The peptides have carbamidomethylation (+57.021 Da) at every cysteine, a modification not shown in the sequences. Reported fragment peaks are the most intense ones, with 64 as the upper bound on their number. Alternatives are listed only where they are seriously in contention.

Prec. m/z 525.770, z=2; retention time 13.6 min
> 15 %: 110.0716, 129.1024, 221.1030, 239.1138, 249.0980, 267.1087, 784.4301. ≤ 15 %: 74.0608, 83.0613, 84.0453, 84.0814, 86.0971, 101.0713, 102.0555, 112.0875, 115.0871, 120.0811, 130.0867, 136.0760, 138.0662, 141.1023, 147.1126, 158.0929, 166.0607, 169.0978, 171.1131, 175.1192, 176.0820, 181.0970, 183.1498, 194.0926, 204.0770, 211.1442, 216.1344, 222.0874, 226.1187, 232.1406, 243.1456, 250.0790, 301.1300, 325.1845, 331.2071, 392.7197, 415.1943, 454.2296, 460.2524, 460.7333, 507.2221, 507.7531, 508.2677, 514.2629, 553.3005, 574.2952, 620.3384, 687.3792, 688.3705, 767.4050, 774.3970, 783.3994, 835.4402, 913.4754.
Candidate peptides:
1. HEPLNEVGR, 99%
Modifications: none; Calculated monoisotopic mass: 1049.5254 Da; Explained intensity: 73%; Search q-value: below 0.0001; Source protein: Lysophospholipase AgmH (agmH, Q1D3G9); Residues: 256-264; Organism: Myxococcus xanthus; Neutral mass: 1049.525 Da; Order not shown by the fragments: none
Labelled peaks: 84.0453 (E-H2O immonium), 86.0971 (L/I immonium), 102.0555 (E immonium), 110.0716 (H immonium), 112.0875 (R-NH3 immonium), 158.0929 (y(1)-NH3), 175.1192 (y(1)), 183.1498 (int PL-CO), 211.1442 (int PL), 232.1406 (y(2)), 239.1138 (a(2)), 249.0980 (b(2)-H2O), 267.1087 (b(2)), 325.1845 (int PLN), 331.2071 (y(3)), 392.7197 (y(7)^2), 454.2296 (int EPLN), 460.2524 (y(4)), 553.3005 (int PLNEV), 574.2952 (y(5)), 687.3792 (y(6)), 767.4050 (y(7)-NH3), 784.4301 (y(7)), 913.4754 (y(8))

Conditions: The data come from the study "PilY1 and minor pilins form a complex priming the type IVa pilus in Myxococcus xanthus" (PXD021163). Source organism: Myxococcus xanthus DK 1622. Sample details: strain: DK1622 derivative. The proteins had been digested by trypsin. Tandem mass spectra were obtained on Q Exactive.